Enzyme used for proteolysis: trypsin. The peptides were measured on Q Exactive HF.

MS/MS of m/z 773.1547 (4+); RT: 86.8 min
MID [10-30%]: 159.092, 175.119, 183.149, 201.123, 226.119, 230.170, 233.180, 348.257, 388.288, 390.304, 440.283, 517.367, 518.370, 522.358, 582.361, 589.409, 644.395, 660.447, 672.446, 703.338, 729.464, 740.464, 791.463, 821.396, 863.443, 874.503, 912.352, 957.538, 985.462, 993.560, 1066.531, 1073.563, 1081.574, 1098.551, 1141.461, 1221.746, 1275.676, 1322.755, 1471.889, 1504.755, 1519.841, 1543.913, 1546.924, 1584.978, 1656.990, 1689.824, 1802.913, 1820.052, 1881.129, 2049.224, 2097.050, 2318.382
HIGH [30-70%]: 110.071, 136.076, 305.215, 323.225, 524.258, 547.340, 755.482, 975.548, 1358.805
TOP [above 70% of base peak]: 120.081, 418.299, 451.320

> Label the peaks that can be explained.
y1 +R = 175.119, y4 +HPD = 524.258, y8 = 1275.676, y10 +ND = 1504.755, y12 +NA = 1689.824, y13 +L = 1802.913, y15 +FF = 2097.050, b1 +[TMTpro]-I = 418.299, b2 +E = 547.340, b3 +P = 644.395, b4 +F = 791.463, b6 +TT = 993.560, b5-18 = 874.503, b6-18 = 975.548, a1 = 390.304, H immonium = 110.071, F immonium = 120.081, whole tag = 305.215

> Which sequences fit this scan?
- [TMTpro]-IEPFTTFFLNANDGK[TMTpro]FDHPDR 99%

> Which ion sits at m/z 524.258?
The ion observed at m/z 524.258 is y4. It represents the last 4 residues (HPDR), charge 1+.

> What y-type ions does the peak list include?
y1, y4, y8, y10, y12, y13 and y15.